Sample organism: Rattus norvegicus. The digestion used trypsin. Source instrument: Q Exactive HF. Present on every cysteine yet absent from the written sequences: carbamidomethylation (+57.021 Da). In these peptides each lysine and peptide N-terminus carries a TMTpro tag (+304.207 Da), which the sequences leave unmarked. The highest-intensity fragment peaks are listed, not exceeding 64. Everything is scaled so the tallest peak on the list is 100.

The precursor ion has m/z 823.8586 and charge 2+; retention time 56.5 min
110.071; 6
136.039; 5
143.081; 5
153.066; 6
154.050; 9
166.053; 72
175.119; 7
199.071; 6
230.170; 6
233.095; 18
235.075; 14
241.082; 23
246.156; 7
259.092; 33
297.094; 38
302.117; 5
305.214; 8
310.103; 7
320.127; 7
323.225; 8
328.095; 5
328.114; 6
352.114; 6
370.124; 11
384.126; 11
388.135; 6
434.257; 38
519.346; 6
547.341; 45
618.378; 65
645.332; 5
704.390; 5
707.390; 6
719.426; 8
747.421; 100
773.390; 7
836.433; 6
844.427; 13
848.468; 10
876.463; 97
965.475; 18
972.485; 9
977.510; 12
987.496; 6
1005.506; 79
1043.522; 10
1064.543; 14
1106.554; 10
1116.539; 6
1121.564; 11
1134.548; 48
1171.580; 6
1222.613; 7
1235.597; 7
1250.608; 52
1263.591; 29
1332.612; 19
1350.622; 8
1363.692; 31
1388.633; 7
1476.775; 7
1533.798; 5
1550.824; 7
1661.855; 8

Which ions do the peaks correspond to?
b4	747.421
b5	876.463
b6	1005.506
y1	166.053
b3	618.378
b7	1134.548
b2	547.341
y2	297.094
b1	434.257
internal EE	259.092
b8	1263.591
internal EE-H2O	241.082
b9-H2O	1332.612
y2-CH4SO	233.095
a6	977.510
y3	384.126
internal EEE-H2O	370.124
a7	1106.554
a5	848.468
b9	1350.622
cleaved tag	305.214
a4	719.426
y3-CH4SO	320.127
a8	1235.597
internal EEE	388.135
a2	519.346
b7-H2O	1116.539
b6-H2O	987.496

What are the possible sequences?
1. EIAEEEEESMM(+15.99)	fairly confident